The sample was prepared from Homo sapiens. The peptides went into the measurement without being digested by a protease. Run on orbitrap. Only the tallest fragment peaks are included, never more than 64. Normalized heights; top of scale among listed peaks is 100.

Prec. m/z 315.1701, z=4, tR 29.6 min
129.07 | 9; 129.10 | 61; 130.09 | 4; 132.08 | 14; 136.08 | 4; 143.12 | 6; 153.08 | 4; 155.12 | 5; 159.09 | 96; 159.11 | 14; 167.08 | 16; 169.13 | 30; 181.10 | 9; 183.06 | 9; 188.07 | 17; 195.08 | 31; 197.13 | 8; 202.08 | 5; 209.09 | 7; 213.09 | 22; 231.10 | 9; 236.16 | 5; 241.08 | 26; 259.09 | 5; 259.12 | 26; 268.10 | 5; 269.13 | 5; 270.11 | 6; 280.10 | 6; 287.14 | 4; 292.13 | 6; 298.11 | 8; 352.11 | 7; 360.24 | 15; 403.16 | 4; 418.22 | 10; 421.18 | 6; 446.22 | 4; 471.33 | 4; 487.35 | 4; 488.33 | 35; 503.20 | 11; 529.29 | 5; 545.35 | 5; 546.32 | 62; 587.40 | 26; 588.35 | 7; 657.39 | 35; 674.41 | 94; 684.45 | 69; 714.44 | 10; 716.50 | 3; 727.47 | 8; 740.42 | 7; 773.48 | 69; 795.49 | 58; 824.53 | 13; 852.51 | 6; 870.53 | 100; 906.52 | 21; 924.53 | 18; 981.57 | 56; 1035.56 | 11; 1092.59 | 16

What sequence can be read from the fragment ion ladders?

A neutral mass of 1256.651 Da follows from the precursor at m/z 315.1701 with charge 4+.

The y-ion series, read from the C-terminus, with a start of 19.018 (water plus a proton):
y ion 418.22: +399.20 = a gap of unknown composition
y ion 546.32: +128.10 = K
y ion 674.41: +128.09 = K
y ion 773.48: +99.07 = V
y ion 870.53: +97.05 = P
What remains between the final y ion and the whole peptide (MH+)? 387.13 = a gap of unknown composition

Combined: [387.13 Da]PVKK[399.20 Da]. These steps give only the mass of each gap.

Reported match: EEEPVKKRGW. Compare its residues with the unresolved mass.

The gap of 387.13 is EEE, calculated 387.128.
The gap of 399.20 is RGW, calculated 399.202.
Total: 1256.651 Da calculated, 1256.651 Da from the precursor.

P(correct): 99%
Fragment ions: 870.53: y7 | 159.09: immonium W | 674.41: y5 | 773.48: y6 | 546.32: y4 | 981.57: y8-H2O | 657.39: y5-NH3 | 169.13: internal-PV-CO | 241.08: b2-H2O | 1035.56: b9-H2O | 418.22: y3 | 231.10: a2 | 197.13: internal-PV | 259.09: b2 | 529.29: y4-NH3